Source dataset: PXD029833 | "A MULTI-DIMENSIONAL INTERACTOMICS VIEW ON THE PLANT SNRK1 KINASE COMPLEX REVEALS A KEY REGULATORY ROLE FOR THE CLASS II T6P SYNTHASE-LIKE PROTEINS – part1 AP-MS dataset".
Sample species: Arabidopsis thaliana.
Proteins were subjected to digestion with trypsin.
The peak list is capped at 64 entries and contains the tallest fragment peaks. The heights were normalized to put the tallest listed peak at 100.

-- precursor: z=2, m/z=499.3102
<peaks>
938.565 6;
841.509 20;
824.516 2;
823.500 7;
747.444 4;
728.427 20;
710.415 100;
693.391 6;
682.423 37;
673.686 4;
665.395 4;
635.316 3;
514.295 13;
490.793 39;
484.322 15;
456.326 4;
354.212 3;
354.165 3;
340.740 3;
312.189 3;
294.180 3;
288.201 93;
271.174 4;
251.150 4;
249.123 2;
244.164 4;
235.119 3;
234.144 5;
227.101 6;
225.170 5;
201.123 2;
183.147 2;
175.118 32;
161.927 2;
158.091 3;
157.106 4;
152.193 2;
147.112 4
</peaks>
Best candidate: RITIPEIR
Match probability: 99%
Modifications: none
Elemental formula: C44H80N14O12
Mass error: -2.2 ppm
Bonds covered: 5 of 7
Observed mass: 996.606 Da
Assignments:
* 175.12 = y1 +R
* 288.20 = y2 +I
* 514.30 = y4 +PE
* 728.43 = y6 +TI
* 841.51 = y7 +I
* 484.32 = b4
* 710.42 = b6 +PE
* 823.50 = b7 +I
* 157.11 = y1-H2O
* 158.09 = y1-NH3
* 271.17 = y2-NH3
* 354.21 = b3-NH3
* 693.39 = b6-NH3
* 456.33 = a4
* 682.42 = a6
* 490.79 = parent-NH3++
* 227.10 = int(PE)
* 294.18 = int(TIP-H2O)
* 312.19 = int(TIP)